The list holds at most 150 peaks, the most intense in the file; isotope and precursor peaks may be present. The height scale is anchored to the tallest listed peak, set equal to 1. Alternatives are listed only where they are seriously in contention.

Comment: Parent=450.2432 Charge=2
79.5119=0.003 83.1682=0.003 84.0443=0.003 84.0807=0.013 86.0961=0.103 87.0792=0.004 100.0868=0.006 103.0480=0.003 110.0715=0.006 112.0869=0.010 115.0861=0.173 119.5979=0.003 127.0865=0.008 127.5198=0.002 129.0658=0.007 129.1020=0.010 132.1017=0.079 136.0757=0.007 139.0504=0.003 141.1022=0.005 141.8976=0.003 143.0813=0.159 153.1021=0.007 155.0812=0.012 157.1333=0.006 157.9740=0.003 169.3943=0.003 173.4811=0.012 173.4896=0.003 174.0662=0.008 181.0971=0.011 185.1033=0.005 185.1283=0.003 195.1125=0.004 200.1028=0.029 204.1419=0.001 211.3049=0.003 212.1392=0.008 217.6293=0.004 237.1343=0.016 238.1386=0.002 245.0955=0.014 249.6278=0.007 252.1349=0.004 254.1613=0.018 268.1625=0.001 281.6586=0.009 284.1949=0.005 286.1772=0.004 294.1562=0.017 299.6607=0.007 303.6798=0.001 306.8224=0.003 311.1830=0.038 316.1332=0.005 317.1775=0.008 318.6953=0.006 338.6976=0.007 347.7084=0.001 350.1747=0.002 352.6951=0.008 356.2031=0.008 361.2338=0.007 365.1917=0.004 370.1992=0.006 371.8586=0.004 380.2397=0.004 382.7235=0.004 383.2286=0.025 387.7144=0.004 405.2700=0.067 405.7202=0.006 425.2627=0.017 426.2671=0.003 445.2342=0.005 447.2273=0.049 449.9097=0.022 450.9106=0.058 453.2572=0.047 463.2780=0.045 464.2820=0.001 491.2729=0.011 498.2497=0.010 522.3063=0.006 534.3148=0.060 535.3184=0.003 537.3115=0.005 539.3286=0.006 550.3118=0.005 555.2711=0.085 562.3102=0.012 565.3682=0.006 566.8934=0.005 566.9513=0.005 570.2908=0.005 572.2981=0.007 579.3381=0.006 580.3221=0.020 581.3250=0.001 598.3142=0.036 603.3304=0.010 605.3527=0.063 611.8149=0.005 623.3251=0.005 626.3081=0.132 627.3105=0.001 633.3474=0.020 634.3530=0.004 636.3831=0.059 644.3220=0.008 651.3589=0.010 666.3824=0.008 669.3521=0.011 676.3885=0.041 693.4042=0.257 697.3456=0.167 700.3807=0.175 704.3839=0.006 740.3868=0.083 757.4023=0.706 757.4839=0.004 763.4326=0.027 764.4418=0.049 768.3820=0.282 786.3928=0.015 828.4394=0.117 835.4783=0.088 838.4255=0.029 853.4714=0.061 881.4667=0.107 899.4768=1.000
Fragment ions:
899.48 → parent
757.40 → y7
768.38 → b8
693.40 → y7-CH4SO
700.38 → y6
115.09 → a2
697.35 → b7
143.08 → b2
828.44 → y8
86.10 → imm. L/I
740.39 → a8
132.10 → y1
636.38 → y6-CH4SO
447.23 → y4
764.44 → y8-CH4SO
453.26 → b5
311.18 → int(GPR)
200.10 → b3
383.23 → y4-CH4SO
633.35 → b7-CH4SO
254.16 → int(PR)
425.26 → a5
245.10 → int(PM[Oxidation])
155.08 → int(GP)
669.35 → a7
603.33 → y5
498.25 → int(PRPM[Oxidation])
112.09 → imm. R-NH3
127.09 → int(GP-CO)
129.07 → int(AG)
704.38 → b8-CH4SO
539.33 → y5-CH4SO
316.13 → int(PM[Oxidation]A)
550.31 → b6
634.35 → b7-CH4SO isotope
286.18 → y3-CH4SO
185.13 → y2-H2O
426.27 → a5 isotope
350.17 → y3
Candidate sequences: {"AAGPRPM[Oxidation]AL": 0.99}
Formula: C38H66N12O11S
Theoretical neutral mass: 898.4695 Da
Precursor mass error: +2.6 ppm
Share of listed intensity explained: 73%
Bond coverage: 8 of 8
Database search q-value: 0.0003
From protein: RNA-binding protein 42 (RBM42, Q9BTD8)
Precursor neutral mass: 898.472 Da

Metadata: Source organism: Homo sapiens. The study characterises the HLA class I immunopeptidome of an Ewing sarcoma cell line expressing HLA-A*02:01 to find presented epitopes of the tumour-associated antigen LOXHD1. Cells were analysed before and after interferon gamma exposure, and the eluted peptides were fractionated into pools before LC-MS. Enzyme: none (no digestion step). Tandem mass spectra were obtained on Orbitrap Fusion.